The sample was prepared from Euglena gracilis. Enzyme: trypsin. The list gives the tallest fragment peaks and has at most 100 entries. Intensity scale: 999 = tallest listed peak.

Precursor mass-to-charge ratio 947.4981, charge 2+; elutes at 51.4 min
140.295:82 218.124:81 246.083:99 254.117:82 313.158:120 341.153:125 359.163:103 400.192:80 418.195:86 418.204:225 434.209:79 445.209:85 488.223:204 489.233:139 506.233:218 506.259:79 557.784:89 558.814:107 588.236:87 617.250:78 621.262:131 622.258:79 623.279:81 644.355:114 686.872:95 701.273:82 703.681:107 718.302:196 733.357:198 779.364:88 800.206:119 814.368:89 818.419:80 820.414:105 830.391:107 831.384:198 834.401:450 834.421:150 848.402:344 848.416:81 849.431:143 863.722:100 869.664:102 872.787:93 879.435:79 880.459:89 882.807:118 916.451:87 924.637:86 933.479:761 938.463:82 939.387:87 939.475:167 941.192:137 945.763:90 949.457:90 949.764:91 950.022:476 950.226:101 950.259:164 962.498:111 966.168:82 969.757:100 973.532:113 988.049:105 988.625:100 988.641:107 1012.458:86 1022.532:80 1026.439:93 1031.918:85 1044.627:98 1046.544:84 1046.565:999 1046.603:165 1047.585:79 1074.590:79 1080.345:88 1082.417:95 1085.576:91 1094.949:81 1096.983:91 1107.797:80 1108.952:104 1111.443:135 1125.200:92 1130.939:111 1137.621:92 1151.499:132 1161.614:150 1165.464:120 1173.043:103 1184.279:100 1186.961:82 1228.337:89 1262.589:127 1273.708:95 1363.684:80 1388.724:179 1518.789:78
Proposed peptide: SGTIFDNIIVTDSLAEAK
Reliability: probable
Close rivals: none in contention
Elemental formula: C83H136N20O30 | Theoretical neutral mass: 1892.9731 Da | Error: +4.5 ppm | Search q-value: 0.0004
Fragment ions: 506.259 [b5], 718.302 [b7-NH3], 733.357 [y7], 820.414 [a8], 830.391 [b8-H2O], 831.384 [b8-NH3], 834.421 [y8], 848.416 [b8], 916.451 [y9-NH3], 933.479 [y9], 938.463 [parent-H2O 2+], 1046.565 [y10], 1047.585 [y10 M+1], 1161.614 [b11], 1273.708 [y12], 1363.684 [b13], 1388.724 [y13], 1518.789 [y14-NH3]